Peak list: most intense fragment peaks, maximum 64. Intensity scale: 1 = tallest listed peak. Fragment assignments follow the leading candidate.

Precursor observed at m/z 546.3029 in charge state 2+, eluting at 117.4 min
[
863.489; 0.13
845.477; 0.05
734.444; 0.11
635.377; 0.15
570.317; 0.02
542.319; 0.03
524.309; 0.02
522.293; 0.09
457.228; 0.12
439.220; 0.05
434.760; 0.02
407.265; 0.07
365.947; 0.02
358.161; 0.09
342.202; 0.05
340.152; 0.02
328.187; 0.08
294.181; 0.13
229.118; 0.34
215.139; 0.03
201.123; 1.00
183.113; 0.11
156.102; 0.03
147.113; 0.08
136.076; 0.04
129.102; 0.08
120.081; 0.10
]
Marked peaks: y1 +K 147.113, y2 +F 294.181, y3 +I 407.265, y4 +D 522.293, y5 +I 635.377, y6 +V 734.444, y7 +E 863.489, b2 +DL 229.118, b3 +E 358.161, b4 +V 457.228, b5 +I 570.317, y1-H2O 129.102, y7-H2O 845.477, b3-H2O 340.152, b4-H2O 439.220, a2 201.123, a5 542.319, internal VID 328.187, internal LEV 342.202, F immonium 120.081
Match: DLEVIDIFK
Confidence in the match: 0.99
Alternative assignments: none
Modifications: none
Monoisotopic mass: 1090.5910 Da
Error: +0.2 ppm
Explained intensity: 91%
Cleavages seen: 7 of 8
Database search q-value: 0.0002
Protein's organism: Homo sapiens
Precursor neutral mass: 1090.591 Da

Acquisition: Species of origin: Homo sapiens. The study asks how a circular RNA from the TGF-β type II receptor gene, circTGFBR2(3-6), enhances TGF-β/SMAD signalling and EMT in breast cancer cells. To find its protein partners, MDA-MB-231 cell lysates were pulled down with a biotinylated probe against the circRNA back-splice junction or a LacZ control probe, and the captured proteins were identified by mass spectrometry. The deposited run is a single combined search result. Peptides were generated by digestion with trypsin. Fragmentation was carried out by HCD, with Orbitrap Exploris 480 as the instrument.